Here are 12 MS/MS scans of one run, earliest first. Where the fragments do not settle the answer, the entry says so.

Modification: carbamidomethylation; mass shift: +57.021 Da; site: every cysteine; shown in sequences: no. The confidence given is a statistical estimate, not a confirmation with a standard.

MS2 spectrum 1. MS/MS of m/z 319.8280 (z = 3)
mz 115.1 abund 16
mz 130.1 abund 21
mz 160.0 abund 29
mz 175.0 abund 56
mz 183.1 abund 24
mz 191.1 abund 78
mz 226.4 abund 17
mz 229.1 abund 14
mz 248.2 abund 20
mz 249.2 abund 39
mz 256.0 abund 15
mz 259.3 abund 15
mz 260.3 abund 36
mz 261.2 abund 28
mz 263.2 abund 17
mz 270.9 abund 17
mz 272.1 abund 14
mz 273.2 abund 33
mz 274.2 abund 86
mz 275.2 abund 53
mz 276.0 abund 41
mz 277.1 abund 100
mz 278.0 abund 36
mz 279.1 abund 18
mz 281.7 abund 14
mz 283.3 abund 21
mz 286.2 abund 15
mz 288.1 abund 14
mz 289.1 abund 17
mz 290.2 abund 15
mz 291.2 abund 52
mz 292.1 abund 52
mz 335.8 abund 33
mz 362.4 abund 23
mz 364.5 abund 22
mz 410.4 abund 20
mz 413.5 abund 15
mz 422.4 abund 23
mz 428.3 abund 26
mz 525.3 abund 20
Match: TM[+15.9949]RM[+15.9949]KMK (toss-up)
Peak identities:
- 277.1: y4^2+ or b4^2+
- 249.2: b2
- 130.1: y1-NH3

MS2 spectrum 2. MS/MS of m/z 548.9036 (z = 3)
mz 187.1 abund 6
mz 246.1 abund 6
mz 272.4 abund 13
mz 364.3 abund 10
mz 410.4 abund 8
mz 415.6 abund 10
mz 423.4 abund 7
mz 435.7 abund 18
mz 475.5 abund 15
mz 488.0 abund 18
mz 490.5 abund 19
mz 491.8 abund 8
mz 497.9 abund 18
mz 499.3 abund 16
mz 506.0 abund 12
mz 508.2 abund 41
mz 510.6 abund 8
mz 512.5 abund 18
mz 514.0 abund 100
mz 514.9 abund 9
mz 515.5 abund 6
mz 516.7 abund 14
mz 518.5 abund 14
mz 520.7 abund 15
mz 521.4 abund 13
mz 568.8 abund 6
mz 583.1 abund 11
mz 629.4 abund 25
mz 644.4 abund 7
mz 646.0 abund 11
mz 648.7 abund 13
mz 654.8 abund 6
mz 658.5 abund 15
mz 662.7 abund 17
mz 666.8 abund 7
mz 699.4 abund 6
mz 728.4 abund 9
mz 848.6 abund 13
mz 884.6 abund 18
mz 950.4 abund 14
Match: unassigned

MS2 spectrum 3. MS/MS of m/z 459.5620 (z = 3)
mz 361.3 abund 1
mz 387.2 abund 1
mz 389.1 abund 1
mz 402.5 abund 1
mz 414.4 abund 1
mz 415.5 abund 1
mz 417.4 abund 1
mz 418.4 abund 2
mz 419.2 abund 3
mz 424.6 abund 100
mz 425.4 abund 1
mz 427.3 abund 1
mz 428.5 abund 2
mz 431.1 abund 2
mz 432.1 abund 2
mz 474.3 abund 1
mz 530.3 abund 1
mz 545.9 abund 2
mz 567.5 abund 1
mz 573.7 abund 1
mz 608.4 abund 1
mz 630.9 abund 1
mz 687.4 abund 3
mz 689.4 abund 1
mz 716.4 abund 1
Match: none found

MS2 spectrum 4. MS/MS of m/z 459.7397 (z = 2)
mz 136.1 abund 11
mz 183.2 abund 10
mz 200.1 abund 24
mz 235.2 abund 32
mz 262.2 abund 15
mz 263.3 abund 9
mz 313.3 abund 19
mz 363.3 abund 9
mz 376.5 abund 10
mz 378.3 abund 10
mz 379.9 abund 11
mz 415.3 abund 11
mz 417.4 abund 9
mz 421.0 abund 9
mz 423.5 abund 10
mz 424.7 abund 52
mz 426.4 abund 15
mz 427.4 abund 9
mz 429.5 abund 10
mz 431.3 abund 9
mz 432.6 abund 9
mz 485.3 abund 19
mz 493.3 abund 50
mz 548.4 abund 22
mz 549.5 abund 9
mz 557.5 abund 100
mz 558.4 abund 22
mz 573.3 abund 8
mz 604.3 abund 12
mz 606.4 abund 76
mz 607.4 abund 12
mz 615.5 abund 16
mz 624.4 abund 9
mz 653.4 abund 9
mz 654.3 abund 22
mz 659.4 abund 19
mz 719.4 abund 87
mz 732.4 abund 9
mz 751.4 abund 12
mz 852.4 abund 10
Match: AQLLDACK (very likely)
Order taken from the database: A6-K8
Peak identities:
- 719.4: y6
- 606.4: y5
- 424.7: y7^2+
- 493.3: y4
- 200.1: b2
- 313.3: b3
- 426.4: b4
- 607.4: y5 isotope
- 183.2: b2-NH3
- 378.3: y3

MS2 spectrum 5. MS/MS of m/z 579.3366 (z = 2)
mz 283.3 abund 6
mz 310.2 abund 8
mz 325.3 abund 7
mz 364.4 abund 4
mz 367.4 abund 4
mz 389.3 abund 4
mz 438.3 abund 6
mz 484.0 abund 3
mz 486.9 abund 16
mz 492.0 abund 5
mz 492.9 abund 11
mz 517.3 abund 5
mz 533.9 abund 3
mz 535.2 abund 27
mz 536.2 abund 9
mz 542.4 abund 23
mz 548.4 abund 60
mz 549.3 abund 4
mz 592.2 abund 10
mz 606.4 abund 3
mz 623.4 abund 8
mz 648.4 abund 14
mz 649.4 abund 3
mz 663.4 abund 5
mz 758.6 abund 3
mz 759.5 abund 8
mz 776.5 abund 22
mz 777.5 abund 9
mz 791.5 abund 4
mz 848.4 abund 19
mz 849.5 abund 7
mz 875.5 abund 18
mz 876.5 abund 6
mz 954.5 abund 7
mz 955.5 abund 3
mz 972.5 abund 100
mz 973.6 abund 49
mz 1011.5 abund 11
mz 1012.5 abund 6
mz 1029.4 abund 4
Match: no peptide assigned

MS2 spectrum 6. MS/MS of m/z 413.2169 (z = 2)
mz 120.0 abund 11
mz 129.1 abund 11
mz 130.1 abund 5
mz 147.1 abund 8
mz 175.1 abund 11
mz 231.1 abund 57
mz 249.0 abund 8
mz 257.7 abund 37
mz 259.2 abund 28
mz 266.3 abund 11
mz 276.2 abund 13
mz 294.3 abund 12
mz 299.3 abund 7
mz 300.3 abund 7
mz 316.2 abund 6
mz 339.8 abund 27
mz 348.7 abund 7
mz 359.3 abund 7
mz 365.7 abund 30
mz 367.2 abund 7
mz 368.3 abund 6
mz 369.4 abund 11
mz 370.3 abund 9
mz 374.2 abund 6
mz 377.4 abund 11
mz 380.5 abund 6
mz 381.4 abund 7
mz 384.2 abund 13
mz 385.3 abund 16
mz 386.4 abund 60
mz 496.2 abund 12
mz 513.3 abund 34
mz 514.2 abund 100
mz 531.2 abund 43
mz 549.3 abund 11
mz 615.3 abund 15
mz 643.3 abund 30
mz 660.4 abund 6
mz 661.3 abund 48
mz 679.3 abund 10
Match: unassigned

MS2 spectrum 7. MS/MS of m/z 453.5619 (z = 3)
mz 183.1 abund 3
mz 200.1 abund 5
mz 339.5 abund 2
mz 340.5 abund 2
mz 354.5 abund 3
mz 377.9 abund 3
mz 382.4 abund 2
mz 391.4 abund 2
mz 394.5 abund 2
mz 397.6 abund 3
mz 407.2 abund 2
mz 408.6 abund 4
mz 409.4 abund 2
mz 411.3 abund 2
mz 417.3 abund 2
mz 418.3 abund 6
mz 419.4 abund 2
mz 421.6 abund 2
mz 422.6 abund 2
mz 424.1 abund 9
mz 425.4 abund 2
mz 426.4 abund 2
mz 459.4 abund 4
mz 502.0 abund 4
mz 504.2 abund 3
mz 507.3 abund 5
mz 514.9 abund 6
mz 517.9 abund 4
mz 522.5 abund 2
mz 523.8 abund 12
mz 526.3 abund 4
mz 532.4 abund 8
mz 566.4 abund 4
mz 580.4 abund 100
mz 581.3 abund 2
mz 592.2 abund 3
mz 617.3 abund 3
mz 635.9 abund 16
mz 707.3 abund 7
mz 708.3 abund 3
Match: AQLEYHLEAER (very likely)
Organism: Drosophila melanogaster | Order taken from the database: A1-Q2, E8-R11
Peak identities:
- 580.4: y9^2+
- 523.8: y8^2+
- 424.1: b4-H2O or y10-H2O^3+
- 200.1: b2
- 459.4: y7^2+
- 377.9: y6^2+
- 504.2: y4
- 617.3: y5

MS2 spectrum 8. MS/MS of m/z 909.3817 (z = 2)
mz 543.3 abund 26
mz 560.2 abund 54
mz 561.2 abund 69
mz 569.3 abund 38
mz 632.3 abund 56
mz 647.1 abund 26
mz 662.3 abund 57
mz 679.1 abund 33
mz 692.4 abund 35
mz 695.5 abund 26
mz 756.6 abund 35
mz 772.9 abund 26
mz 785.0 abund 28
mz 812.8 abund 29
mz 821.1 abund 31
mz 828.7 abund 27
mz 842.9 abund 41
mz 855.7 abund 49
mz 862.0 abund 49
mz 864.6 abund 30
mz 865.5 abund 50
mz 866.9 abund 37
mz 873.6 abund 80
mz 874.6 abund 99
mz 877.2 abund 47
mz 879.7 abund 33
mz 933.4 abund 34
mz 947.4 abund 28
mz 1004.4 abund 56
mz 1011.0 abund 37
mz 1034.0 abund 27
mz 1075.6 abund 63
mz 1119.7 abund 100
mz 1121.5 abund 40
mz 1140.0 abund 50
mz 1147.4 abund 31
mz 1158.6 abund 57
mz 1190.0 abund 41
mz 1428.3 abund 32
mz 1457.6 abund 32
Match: no peptide assigned

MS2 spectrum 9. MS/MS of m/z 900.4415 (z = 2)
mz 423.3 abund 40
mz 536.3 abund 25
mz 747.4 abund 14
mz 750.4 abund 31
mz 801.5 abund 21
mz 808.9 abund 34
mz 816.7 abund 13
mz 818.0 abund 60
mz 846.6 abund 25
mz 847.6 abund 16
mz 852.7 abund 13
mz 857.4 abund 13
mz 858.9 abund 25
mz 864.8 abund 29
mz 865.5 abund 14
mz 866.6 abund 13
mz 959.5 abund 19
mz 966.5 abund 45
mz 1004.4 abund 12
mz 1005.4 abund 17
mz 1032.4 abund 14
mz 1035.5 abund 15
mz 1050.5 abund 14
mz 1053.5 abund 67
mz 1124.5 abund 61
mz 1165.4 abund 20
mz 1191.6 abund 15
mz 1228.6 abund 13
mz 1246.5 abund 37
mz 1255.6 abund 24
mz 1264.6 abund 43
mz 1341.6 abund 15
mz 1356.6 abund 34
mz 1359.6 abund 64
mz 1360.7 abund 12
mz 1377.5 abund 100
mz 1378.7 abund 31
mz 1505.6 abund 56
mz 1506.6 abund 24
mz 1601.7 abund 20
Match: unidentified

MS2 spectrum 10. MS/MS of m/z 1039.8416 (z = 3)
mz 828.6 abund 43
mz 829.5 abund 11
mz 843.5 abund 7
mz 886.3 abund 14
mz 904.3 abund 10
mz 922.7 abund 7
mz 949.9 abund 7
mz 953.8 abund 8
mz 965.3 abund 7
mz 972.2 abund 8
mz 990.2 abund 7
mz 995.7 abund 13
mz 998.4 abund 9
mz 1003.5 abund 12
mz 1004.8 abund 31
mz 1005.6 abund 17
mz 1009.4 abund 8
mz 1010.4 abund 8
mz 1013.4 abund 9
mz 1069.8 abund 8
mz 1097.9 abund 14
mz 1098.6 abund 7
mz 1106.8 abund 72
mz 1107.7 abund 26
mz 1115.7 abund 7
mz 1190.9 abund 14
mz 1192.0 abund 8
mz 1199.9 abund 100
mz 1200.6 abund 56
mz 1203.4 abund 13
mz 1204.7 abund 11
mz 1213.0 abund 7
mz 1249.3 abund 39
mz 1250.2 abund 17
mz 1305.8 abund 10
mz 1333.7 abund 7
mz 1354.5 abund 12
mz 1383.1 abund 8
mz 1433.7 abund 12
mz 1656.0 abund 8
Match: unknown

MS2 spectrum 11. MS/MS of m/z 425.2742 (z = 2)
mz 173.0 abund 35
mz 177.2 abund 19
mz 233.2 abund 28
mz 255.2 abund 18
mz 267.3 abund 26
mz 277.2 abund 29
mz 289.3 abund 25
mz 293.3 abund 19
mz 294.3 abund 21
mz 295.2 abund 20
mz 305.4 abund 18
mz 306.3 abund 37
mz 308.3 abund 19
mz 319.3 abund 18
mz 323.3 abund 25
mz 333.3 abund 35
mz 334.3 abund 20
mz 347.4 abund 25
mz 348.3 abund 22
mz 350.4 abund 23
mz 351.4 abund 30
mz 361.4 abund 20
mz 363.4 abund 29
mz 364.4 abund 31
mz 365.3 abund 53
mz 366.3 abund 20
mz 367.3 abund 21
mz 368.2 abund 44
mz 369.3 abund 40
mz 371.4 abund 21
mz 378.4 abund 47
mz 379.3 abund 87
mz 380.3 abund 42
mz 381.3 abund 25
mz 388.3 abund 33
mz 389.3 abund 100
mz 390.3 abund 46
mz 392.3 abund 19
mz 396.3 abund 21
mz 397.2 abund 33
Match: none found

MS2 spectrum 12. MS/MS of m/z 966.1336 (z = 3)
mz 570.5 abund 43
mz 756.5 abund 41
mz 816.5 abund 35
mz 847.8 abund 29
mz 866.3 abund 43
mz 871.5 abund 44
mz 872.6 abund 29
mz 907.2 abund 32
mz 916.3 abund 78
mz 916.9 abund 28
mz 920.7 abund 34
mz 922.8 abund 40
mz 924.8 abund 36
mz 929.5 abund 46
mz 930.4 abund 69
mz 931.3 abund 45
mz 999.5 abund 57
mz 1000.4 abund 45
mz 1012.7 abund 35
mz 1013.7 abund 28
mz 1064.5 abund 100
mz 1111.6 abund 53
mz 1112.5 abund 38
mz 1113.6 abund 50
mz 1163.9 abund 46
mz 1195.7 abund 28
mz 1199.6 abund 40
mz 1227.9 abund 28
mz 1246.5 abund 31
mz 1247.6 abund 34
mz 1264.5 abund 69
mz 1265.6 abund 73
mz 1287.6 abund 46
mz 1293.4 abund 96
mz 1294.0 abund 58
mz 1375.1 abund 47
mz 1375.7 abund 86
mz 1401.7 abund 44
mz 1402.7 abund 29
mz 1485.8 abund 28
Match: none found

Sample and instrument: Biological source: Drosophila melanogaster. Sample conditions: material: whole larvae; genotype: act-Gal4, Gal80ts > UAS-Ihog-RFP; treatment: RFP-Trap pull-down of Ihog-RFP; time: 18 h transgene expression; extract: RFP-Trap immunoprecipitate. Protease: trypsin. Instrument: LTQ Orbitrap Velos (fragmentation by CID). Fragment tolerance: 0.5 m/z.